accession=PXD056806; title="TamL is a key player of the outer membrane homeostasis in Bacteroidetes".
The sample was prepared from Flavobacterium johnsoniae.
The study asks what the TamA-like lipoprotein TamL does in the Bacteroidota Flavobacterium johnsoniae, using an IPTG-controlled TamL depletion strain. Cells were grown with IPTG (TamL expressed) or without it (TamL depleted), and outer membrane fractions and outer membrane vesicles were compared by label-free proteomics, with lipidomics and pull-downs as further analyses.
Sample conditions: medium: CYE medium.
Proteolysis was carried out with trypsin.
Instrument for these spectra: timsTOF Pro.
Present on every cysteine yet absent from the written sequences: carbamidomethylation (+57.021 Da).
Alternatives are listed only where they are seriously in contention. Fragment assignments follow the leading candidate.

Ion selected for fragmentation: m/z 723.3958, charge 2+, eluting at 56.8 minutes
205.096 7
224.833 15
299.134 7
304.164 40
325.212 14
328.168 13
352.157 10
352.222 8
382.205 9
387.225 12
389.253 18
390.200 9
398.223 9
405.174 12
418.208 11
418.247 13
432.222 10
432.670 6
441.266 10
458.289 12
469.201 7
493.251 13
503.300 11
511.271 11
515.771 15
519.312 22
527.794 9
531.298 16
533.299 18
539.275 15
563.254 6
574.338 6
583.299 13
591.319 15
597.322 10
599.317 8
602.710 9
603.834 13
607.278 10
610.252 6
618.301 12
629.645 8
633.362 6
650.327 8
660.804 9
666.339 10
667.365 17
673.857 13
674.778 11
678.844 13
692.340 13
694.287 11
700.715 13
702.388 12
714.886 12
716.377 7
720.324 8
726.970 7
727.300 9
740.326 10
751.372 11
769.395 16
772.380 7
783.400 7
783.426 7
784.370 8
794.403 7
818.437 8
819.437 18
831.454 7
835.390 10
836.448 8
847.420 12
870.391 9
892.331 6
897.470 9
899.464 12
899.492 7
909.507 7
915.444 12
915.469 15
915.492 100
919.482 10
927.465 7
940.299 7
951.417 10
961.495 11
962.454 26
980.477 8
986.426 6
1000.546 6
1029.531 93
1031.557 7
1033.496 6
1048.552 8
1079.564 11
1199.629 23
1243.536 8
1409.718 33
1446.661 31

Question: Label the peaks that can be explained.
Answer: 519.312: y5, 633.362: y6, 818.437: y8, 915.492: y9, 1029.531: y10, 1199.629: y12, 673.857: y13++, 304.164: b3, 531.298: b5, 927.465: b9, 897.470: y9-H2O, 591.319: y12-H2O++, 503.300: a5, 714.886: precursor-NH3++, 382.205: GINP internal, 432.222: FGIN internal

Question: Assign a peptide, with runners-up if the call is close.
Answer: VFGINPNANISATK
ID confidence: 0.99
Could also be: none